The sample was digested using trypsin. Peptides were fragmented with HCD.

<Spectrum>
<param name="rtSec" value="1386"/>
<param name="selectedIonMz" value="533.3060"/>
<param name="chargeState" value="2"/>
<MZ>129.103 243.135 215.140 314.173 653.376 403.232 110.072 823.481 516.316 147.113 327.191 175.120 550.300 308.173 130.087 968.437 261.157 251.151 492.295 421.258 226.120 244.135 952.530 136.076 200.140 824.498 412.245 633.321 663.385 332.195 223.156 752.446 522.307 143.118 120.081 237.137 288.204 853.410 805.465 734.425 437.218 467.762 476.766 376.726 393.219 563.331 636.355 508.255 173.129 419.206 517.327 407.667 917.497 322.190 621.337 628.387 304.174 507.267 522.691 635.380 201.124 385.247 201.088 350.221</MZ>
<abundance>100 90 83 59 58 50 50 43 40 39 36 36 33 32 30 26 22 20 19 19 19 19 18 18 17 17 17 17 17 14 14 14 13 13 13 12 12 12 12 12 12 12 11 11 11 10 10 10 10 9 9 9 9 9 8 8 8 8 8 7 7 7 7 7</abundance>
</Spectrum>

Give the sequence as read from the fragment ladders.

The precursor is at m/z 533.3060, its charge is 2+, and its neutral mass is 1064.597 Da.

The y series goes from the C-terminus, and its starting value is water plus a proton (19.018):
y1 147.113: +128.095 = K
y2 261.157: +114.044 = N
y3 332.195: +71.038 = A
y4 403.232: +71.037 = A
y5 516.316: +113.084 = L/I
y6 653.376: +137.060 = H
y7 752.446: +99.070 = V
y8 823.481: +71.035 = A
y9 952.530: +129.049 = E
Last y -> MH+ (whole peptide): 113.07 = L/I

b ions: N-terminus first, starting mass one proton (1.007):
b2 243.135: +242.128 = possibly E + L/I, or K + N (order not shown)
b3 314.173: +71.038 = A
b5 550.300: +236.127 = possibly H + V (order not shown)
b6 663.385: +113.085 = L/I
b7 734.425: +71.040 = A
b8 805.465: +71.040 = A
Difference between MH+ less water and the last b ion: 242.13 = possibly E + L/I, or K + N (order not shown)

Result: LEAVHIAANK, 1064.598 Da (calculated). Telling L from I takes more than these masses.

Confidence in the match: near certain, 99%
Peaks accounted for: 147.11 (y1 +K), 261.16 (y2 +N), 332.20 (y3 +A), 403.23 (y4 +A), 516.32 (y5 +I), 653.38 (y6 +H), 327.19 (y6^2+), 752.45 (y7 +V), 376.73 (y7^2+), 823.48 (y8 +A), 412.25 (y8^2+), 952.53 (y9 +E), 476.77 (y9^2+), 243.14 (b2 +LE), 314.17 (b3 +A), 550.30 (b5 +VH), 663.39 (b6 +I), 734.43 (b7 +A), 805.47 (b8 +A), 129.10 (y1-H2O), 130.09 (y1-NH3), 636.36 (y6-NH3), 467.76 (y9-H2O^2+), 215.14 (a2), 522.31 (a5), 201.09 (int. EA), 223.16 (int. HI-CO), 237.14 (int. VH), 251.15 (int. HI), 308.17 (int. AVH), 322.19 (int. HIA), 350.22 (int. VHI), 421.26 (int. AVHI), 437.22 (int. EAVH), 110.07 (immonium H)